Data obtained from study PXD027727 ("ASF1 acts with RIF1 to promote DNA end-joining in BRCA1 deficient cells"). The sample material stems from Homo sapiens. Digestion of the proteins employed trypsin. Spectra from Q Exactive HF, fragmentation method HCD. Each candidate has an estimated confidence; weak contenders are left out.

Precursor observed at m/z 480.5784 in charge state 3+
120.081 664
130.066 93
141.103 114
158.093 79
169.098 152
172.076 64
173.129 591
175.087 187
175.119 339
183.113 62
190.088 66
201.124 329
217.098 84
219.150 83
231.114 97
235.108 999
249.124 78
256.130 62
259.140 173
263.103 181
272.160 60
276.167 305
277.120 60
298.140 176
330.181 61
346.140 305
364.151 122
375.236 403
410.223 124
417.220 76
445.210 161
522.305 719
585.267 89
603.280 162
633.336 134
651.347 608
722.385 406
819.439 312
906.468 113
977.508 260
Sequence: DFTVASPAEFVTR
Chance of being right: 99%
Not ruled out: nothing close
Modified residues: none; Precursor mass error: +2.9 ppm; Share of listed intensity explained: 91%; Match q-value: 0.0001
Explained peaks: 175.119 [y1+], 276.167 [y2+], 375.236 [y3+], 522.305 [y4+], 651.347 [y5+], 722.385 [y6+], 819.439 [y7+], 410.223 [y7++], 906.468 [y8+], 977.508 [y9+], 263.103 [b2+], 364.151 [b3+], 158.093 [y1-NH3+], 259.140 [y2-NH3+], 633.336 [y5-H2O+], 346.140 [b3-H2O+], 445.210 [b4-H2O+], 603.280 [b6-H2O+], 235.108 [a2+], 141.103 [int. PA-CO], 169.098 [int. PA], 173.129 [int. TV-CO], 183.113 [int. TV-H2O], 201.124 [int. TV], 231.114 [int. FT-H2O], 249.124 [int. FT], 256.130 [int. ASP], 272.160 [int. TVA], 277.120 [int. EF], 298.140 [int. PAE], 120.081 [imm(F)]